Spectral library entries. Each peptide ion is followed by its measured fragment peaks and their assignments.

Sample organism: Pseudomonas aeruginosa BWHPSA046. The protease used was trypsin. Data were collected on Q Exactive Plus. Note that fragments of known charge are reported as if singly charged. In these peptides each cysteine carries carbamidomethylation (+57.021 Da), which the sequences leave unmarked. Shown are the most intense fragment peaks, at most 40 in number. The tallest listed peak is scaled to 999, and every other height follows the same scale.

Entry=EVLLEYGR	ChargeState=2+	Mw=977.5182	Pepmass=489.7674
Product m/z & height & label \\
70.0658 & 79 &  \\
70.1869 & 18 &  \\
72.0814 & 99 & Imm-V \\
73.0477 & 33 &  \\
84.0449 & 41 & Imm-E-H2O \\
84.0815 & 36 &  \\
86.0969 & 453 & Imm-L/I \\
87.0560 & 18 &  \\
91.0579 & 228 &  \\
101.0715 & 23 &  \\
102.0551 & 48 & a1+ \\
110.0719 & 29 &  \\
115.0868 & 82 &  \\
120.0809 & 112 &  \\
127.0871 & 22 &  \\
129.1022 & 49 &  \\
130.0865 & 28 &  \\
136.0753 & 62 & Imm-Y \\
143.0817 & 43 &  \\
147.1129 & 41 &  \\
149.0449 & 20 &  \\
155.0818 & 28 &  \\
167.0552 & 128 &  \\
175.1187 & 58 & y1+ \\
183.1127 & 48 &  \\
199.1799 & 46 &  \\
201.1234 & 132 & a2+ \\
229.1174 & 58 & b2+ \\
232.1401 & 19 & y2+ \\
324.1922 & 21 & b3-H2O+ \\
395.2031 & 93 & y3+ \\
400.9826 & 164 &  \\
407.2655 & 19 &  \\
418.9934 & 999 &  \\
432.2381 & 37 &  \\
506.2345 & 22 & y4-H2O+ \\
524.2451 & 172 & y4+ \\
637.3297 & 162 & y5+ \\
750.4138 & 140 & y6+ \\
835.4560 & 46 &  \\
Match probability: 0.99

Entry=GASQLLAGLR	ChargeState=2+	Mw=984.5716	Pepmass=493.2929
Product m/z & height & label \\
70.0659 & 274 &  \\
70.2425 & 167 &  \\
72.0814 & 380 &  \\
74.0606 & 105 &  \\
84.0815 & 155 &  \\
86.0969 & 999 & Imm-L/I \\
87.0561 & 83 &  \\
91.0580 & 108 &  \\
101.0715 & 283 & a2+ \\
105.0664 & 192 &  \\
110.0717 & 226 &  \\
120.0810 & 280 &  \\
127.0866 & 117 &  \\
129.0662 & 323 & b2+ \\
129.1026 & 169 &  \\
133.0761 & 498 &  \\
136.0754 & 139 &  \\
143.1182 & 160 &  \\
147.1125 & 174 &  \\
175.1188 & 394 & y1+ \\
185.1655 & 182 &  \\
197.1284 & 66 &  \\
198.0869 & 104 & b3-H2O+ \\
213.1595 & 168 &  \\
215.1142 & 100 &  \\
216.0970 & 340 & b3+ \\
235.1071 & 95 &  \\
281.1131 & 115 &  \\
345.2244 & 349 & y3+ \\
416.2607 & 617 & y4+ \\
422.9930 & 87 &  \\
440.2070 & 65 & b5-NH3+ \\
465.0036 & 62 &  \\
475.0060 & 65 &  \\
529.3456 & 930 & y5+ \\
587.3188 & 152 &  \\
642.4305 & 893 & y6+ \\
770.4844 & 119 & y7+ \\
854.5089 & 393 &  \\
857.5151 & 151 & y8+ \\
Match probability: 0.99

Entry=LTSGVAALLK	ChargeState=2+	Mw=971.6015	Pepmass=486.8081
Product m/z & height & label \\
70.0657 & 207 &  \\
70.1687 & 69 &  \\
72.0814 & 111 & Imm-V \\
74.0607 & 45 & Imm-T \\
84.0451 & 44 &  \\
84.0816 & 64 & Imm-K-NH3 \\
86.0969 & 999 & Imm-L/I \\
101.0714 & 44 &  \\
102.0553 & 56 &  \\
120.0810 & 81 &  \\
125.1077 & 30 &  \\
127.0867 & 72 &  \\
129.1023 & 78 & y1-H2O+ \\
142.1228 & 76 &  \\
143.1180 & 44 &  \\
147.1129 & 86 & y1+ \\
152.1071 & 38 &  \\
175.1189 & 103 &  \\
186.1240 & 58 &  \\
187.1440 & 268 & a2+ \\
197.1282 & 52 & b2-H2O+ \\
199.1809 & 52 &  \\
201.1234 & 79 &  \\
214.1183 & 49 &  \\
215.1387 & 138 & b2+ \\
226.1549 & 52 &  \\
229.1174 & 51 &  \\
238.1185 & 33 &  \\
260.1976 & 30 & y2+ \\
270.1455 & 64 &  \\
386.2003 & 27 &  \\
399.2475 & 32 &  \\
444.3179 & 34 & y4+ \\
499.2867 & 56 &  \\
671.4443 & 65 & y7+ \\
702.4275 & 35 &  \\
747.3632 & 29 &  \\
758.4766 & 285 & y8+ \\
823.5012 & 83 &  \\
859.5215 & 128 & y9+ \\
Match probability: 0.99

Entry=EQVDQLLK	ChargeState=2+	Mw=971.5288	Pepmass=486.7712
Product m/z & height & label \\
70.0658 & 283 &  \\
72.0814 & 703 & Imm-V \\
84.0448 & 384 & Imm-E-H2O \\
84.0812 & 335 & Imm-K-NH3 \\
86.0969 & 999 & Imm-L/I \\
101.0714 & 122 & Imm-Q \\
102.0552 & 253 & a1+ \\
110.0714 & 110 &  \\
113.0710 & 269 &  \\
120.0808 & 174 &  \\
127.0864 & 178 &  \\
129.0657 & 404 &  \\
129.1021 & 393 & y1-H2O+ \\
130.0861 & 224 & y1-NH3+ \\
136.0752 & 103 &  \\
143.1177 & 93 &  \\
147.1126 & 530 & y1+ \\
173.0918 & 186 &  \\
175.1189 & 254 &  \\
201.0863 & 153 &  \\
212.1031 & 188 &  \\
240.0975 & 526 & b2-H2O+ \\
244.0914 & 103 & internal-DQ \\
260.1962 & 286 & y2+ \\
322.1863 & 497 &  \\
339.1658 & 97 & b3-H2O+ \\
343.1599 & 130 & internal-QVD \\
357.1762 & 119 & b3+ \\
373.2802 & 127 & y3+ \\
408.7187 & 112 &  \\
484.3119 & 120 & y4-NH3+ \\
501.3381 & 115 & y4+ \\
552.2402 & 189 &  \\
601.3918 & 111 &  \\
616.3644 & 718 & y5+ \\
665.3268 & 93 &  \\
666.3270 & 108 &  \\
715.4339 & 515 & y6+ \\
755.4664 & 169 &  \\
929.5676 & 134 &  \\
Match probability: 0.99